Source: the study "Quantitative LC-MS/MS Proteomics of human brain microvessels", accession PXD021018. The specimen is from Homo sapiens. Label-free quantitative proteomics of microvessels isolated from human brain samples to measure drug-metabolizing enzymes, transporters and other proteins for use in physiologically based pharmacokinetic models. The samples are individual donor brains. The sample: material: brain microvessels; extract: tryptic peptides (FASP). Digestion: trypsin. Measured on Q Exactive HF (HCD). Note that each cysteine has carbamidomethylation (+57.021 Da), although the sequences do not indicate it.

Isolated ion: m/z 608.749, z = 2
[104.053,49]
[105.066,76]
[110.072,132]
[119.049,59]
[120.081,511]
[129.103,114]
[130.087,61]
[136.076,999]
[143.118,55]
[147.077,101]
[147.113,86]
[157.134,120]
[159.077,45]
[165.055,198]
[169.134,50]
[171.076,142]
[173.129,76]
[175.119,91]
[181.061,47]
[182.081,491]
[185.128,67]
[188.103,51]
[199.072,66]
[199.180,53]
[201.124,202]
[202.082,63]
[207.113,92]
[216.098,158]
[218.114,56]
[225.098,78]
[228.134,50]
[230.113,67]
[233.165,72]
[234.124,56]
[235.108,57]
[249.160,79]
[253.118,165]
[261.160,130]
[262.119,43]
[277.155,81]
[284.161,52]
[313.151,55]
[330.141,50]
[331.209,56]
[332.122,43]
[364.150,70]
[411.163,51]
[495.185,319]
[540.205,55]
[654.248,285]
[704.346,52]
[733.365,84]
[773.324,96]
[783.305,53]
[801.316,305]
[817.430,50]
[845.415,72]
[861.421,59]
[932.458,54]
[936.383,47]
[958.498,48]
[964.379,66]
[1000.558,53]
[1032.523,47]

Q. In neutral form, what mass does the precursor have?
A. 1215.483 Da, calculated as (m/z − 1.00728) × 2.

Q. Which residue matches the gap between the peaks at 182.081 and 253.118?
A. gap=71.037; residue=alanine (A); residue mass=71.037

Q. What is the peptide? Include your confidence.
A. HSGEENFYAY
Est. probability: 0.99

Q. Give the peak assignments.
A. 110.072 imm H; 120.081 imm F; 136.076 imm Y; 182.081 y1; 225.098 b2; 234.124 internal NF-CO; 235.108 y2-H2O; 253.118 y2; 262.119 internal NF; 411.163 b4; 540.205 b5; 654.248 b6; 773.324 a7; 783.305 b7-H2O; 801.316 b7; 936.383 a8; 964.379 b8

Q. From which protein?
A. C4b-binding protein alpha chain (C4BPA, P04003), residues 186 to 195.

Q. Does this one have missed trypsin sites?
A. No missed cleavages.